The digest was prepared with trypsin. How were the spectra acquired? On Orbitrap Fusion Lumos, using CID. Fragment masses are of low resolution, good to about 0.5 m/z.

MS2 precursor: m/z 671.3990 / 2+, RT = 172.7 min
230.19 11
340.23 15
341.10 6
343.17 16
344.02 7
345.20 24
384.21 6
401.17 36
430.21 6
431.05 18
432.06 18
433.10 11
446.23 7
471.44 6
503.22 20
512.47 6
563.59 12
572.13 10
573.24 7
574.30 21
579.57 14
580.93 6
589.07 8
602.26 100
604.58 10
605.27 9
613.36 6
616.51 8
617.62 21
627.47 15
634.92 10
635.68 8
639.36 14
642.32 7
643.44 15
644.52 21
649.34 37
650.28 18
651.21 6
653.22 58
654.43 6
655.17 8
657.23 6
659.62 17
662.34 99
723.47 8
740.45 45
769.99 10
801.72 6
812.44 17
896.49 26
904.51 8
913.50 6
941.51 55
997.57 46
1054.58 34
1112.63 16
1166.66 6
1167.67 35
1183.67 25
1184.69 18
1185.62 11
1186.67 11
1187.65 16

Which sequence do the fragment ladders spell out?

Precursor m/z = 671.3990, charge = 2+, neutral mass = 1340.783 Da.

y-ion ladder, read starting at the C-terminus, from H2O plus a proton (19.018):
y? 401.17: +382.15 = residues not identified by this step
y? 643.44: +242.27 = a mass that would fit E + L/I, or N + Q
y? 740.45: +97.01 = P
y? 896.49: +156.04 = a mass that would fit R, or G + V
y? 997.57: +101.08 = T
From: last y ion; to: whole peptide (MH+); difference: 344.22 = D with the terminal +229.16

b ladder, starting at 1.007 for a proton, read from the N-terminus:
b1 345.20: +344.19 = D with the terminal +229.16
b2 446.23: +101.03 = T
b3 503.22: +56.99 = G
b4 602.26: +99.04 = V
b6 812.44: +210.18 = a mass that would fit L/I + P
b7 941.51: +129.07 = E
b8 1054.58: +113.07 = L/I
b9 1167.67: +113.09 = L/I
Step from the final b ion to the whole peptide (MH+ - H2O): 156.11 = R

Joining the ladders at b 812.44 and y 643.44: 113.08 = L/I

The peptide assignment is (tmt)-DTGVPLELLR, for which the calculated mass is 1340.787 Da. The masses do not tell L from I, so that choice is not read from the ladders.

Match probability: 0.99
Fragment ions:
b1: 345.20
y3-NH3: 384.21
y3: 401.17
b2: 446.23
b3: 503.22
a4: 574.30
b4: 602.26
y5: 643.44
prec-H2O^2+: 662.34
y6-NH3: 723.47
y6: 740.45
b6: 812.44
y8: 896.49
a7: 913.50
b7: 941.51
y9: 997.57
b8: 1054.58
b9: 1167.67